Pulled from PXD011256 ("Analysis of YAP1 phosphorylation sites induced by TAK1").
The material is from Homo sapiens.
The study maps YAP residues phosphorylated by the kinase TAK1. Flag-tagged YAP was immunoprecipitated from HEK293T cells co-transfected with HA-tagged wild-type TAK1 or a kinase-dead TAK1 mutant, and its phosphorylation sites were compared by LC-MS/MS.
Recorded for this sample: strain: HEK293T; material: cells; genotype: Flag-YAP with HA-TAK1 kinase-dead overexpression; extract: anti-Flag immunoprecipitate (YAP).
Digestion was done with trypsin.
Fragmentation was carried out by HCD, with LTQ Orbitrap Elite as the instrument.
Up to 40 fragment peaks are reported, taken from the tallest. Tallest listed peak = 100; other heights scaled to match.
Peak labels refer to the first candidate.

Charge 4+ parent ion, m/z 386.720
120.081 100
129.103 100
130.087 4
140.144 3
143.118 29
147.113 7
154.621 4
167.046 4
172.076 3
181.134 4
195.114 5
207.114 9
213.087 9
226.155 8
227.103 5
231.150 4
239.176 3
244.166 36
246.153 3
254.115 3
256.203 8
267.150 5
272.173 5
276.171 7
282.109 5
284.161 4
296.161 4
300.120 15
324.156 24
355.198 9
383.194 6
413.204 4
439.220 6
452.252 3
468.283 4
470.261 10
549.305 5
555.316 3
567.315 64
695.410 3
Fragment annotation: imm F 120.081, y1-H2O 129.103, y1-NH3 130.087, y1 147.113, int(PP) 195.114, int(PD) 213.087, y2-H2O 226.155, int(PE) 227.103, b2-NH3 239.176, y2 244.166, b2 256.203, int(FK) 276.171, int(PDS-H2O) 282.109, y5 2+ 284.161, int(PDS) 300.120, int(PPE) 324.156, y3-H2O 355.198, int(LPDS) 413.204, y4-H2O 452.252, b4 468.283, y4 470.261, y5-H2O 549.305, b5 555.316, y5 567.315, y6 695.410
Proposed sequence: K[Methyl]LPDSFFKPPEPK
Reliability: 0.90
Formula: C75H114N16O19 | Theoretical neutral mass: 1542.8446 Da | Protein match: Transcriptional coactivator YAP1 (YAP1, P46937) | Species: Homo sapiens